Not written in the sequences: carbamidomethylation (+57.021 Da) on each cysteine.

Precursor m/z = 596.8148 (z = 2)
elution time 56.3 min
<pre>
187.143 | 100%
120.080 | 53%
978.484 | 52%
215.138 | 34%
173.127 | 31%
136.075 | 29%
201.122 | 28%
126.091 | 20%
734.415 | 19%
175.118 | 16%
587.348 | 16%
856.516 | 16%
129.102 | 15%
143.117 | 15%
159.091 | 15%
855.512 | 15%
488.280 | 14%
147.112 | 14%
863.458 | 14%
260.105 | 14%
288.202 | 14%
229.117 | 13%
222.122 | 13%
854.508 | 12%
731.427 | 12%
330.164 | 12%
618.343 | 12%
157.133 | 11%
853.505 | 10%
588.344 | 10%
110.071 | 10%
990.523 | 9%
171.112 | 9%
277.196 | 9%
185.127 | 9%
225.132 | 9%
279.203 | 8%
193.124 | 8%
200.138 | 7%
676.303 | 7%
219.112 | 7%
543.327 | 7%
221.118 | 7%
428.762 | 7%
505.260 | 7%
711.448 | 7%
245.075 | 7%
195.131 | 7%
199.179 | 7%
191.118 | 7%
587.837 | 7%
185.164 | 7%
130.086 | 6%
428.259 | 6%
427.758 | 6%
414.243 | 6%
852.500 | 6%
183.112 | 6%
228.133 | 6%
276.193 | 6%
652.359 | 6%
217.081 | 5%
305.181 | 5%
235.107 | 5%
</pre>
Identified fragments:
175.118: y1+
288.202: y2+
488.280: y4+
587.348: y5+
734.415: y6+
863.458: y7+
978.484: y8+
215.138: b2+
330.164: b3+
187.143: a2+
120.080: Imm-F
Potential peptides:
1. TLDEFVAEIR - 99%
Molecular formula: C53H85N13O18
Matched intensity: 39%
Neutral mass: 1191.615 Da
Order not fixed by the main ion series: T1-L2, A7-E8

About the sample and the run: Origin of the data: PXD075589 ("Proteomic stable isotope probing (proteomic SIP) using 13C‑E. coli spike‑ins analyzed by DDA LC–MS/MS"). Sample details: organism: mouse gut microbiome with Escherichia coli spike-in; material: feces peptides spiked with E. coli peptides; treatment: 13C-labeled E. coli peptide spike-in; dose: 50 atom% 13C. Protein digestion was performed with trypsin. Instrument = Orbitrap Fusion; fragmentation = HCD.